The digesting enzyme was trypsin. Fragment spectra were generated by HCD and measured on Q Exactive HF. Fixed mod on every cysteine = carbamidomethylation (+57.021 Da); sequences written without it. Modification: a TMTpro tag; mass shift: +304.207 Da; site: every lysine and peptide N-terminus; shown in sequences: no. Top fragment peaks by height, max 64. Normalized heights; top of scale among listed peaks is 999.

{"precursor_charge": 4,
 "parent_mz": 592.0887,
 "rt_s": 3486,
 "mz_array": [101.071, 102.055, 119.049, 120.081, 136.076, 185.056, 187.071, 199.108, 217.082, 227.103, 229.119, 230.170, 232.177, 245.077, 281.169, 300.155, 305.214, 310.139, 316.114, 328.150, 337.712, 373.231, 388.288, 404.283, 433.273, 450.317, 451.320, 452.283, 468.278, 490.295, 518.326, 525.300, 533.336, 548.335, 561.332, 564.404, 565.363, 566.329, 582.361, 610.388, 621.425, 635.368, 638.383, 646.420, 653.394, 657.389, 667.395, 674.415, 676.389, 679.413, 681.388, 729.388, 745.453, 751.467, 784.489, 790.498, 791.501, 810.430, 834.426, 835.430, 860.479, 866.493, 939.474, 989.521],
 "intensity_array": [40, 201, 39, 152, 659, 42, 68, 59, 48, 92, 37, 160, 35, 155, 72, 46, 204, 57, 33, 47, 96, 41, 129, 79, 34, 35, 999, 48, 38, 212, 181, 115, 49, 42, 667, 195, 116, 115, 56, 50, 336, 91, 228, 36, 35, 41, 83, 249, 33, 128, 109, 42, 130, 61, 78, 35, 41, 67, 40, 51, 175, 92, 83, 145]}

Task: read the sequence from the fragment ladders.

With m/z 592.0887 and charge 4+, the precursor has a neutral mass of 2364.326 Da.

The y-ion series, read from the C-terminus, with a start of 19.018 (water plus a proton):
y1 451.320: +432.302 = K(+304.21)
y2 582.361: +131.041 = M
y3 679.413: +97.052 = P
Whole peptide (MH+) minus the last y ion: 1685.92 = a gap, not read here

We read the b series from the N-terminus, starting from a proton (1.007):
b1 404.283: +403.276 = V with the terminal +304.21
b2 518.326: +114.043 = N
b3 681.388: +163.062 = Y
b4 810.430: +129.042 = E
b5 939.474: +129.044 = E

Across the two ladders, b 939.474 to the complement of y 679.413: 747.45 = a gap, not read here

So far the sequence reads VNYEE(747.45 Da)PMK, with masses in place of the unread parts.

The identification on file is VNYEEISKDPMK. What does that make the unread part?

747.45 = ISK[+304.2071]D (calculated 747.445)
Its calculated mass is 2364.318 Da, and the precursor gives 2364.326.

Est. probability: 0.99
Interpreted peaks: 102.055 = immonium E | 136.076 = immonium Y | 305.214 = intact tag | 404.283 = b1 | 451.320 = y1 | 518.326 = b2 | 582.361 = y2 | 635.368 = int SKD | 653.394 = a3 | 657.389 = y6++ | 679.413 = y3 | 681.388 = b3 | 810.430 = b4 | 939.474 = b5
Further peaks fit a co-eluting peptide: GQALADEYGIK/3 at m/z 591.67, with 490.295 = b2 | 561.332 = b3 | 564.404 = y2 | 621.425 = y3 | 674.415 = b4 | 745.453 = b5 | 784.489 = y4 | 860.479 = b6 | 989.521 = b7